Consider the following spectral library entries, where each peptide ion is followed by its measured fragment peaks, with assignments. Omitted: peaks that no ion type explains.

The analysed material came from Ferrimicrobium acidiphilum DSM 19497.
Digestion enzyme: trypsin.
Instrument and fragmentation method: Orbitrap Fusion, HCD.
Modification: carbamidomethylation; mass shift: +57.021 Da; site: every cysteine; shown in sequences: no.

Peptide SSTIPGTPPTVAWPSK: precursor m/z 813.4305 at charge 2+
147.075,1 [a2+]
155.082,2 [internal-PG]
256.129,8 [internal-PGT]
258.109,50 [b3-H2O+]
276.119,17 [b3+]
331.198,10 [y3+]
353.183,2 [internal-PGTP]
361.208,5 [a4+]
371.193,18 [b4-H2O+]
389.202,4 [b4+]
466.269,3 [internal-PPTVA]
486.261,2 [b5+]
491.772,11 [y9++]
517.278,5 [y4+]
533.290,8 [y10-H2O++]
542.296,2 [y10++]
588.318,3 [y5+]
610.327,7 [y12-H2O++]
619.334,11 [y12++]
626.319,4 [b7-H2O+]
652.346,9 [internal-PPTVAW]
687.382,2 [y6+]
885.484,6 [y8+]
982.535,46 [y9+]
1083.574,3 [y10+]
1140.602,7 [y11+]
1219.658,5 [y12-H2O+]
1237.657,100 [y12+]
Reliability: 0.99

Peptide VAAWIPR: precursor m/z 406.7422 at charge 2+
143.118,37 [a2+]
159.092,9 [immonium W]
171.113,47 [b2+]
242.150,10 [b3+]
255.146,14 [y2-NH3+]
258.124,11 [internal-AW]
272.173,24 [y2+]
385.258,29 [y3+]
571.337,44 [y4+]
642.375,100 [y5+]
713.413,48 [y6+]
Reliability: 0.99

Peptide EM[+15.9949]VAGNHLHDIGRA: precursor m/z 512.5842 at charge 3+
259.076,40 [b2-H2O+]
358.143,14 [b3-H2O+]
416.261,11 [y4+]
506.582,27 [prec-H2O+++]
531.295,11 [y5+]
536.773,12 [y10-NH3++]
545.283,52 [y10++]
580.801,100 [y11++]
621.825,9 [y12-NH3++]
630.336,57 [y12++]
630.836,65 [y12++ isotope]
668.355,24 [y6+]
781.431,10 [y7+]
Reliability: 0.99